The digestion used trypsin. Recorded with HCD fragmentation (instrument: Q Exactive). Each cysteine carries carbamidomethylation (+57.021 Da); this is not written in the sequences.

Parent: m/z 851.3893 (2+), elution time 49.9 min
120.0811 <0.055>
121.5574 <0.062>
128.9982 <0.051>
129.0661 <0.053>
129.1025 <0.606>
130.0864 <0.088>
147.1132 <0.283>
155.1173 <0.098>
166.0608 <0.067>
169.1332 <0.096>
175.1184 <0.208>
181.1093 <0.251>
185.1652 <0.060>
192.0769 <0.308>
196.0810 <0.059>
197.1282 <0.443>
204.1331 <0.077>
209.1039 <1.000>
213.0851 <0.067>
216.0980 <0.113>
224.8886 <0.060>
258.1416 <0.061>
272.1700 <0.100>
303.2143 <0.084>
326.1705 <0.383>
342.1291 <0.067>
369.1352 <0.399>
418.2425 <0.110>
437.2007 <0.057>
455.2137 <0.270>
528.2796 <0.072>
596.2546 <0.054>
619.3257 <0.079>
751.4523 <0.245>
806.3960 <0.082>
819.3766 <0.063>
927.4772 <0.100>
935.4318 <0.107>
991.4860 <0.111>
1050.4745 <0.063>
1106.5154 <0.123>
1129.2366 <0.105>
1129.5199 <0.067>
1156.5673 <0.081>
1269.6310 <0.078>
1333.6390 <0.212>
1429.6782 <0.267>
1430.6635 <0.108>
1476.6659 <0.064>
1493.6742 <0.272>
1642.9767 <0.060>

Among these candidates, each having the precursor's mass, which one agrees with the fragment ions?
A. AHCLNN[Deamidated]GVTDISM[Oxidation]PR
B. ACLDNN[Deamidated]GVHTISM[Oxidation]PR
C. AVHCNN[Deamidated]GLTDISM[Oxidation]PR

A, AHCLNN[Deamidated]GVTDISM[Oxidation]PR.

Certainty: confident
Assignments: y1 (175.1184), a2 (181.1093), b2 (209.1039), y2 (272.1700), b3 (369.1352), b5 (596.2546), y5 (619.3257), y9 (991.4860), y10 (1106.5154), y12 (1333.6390), y13-64 (1429.6782), y13-17 (1476.6659), y13 (1493.6742)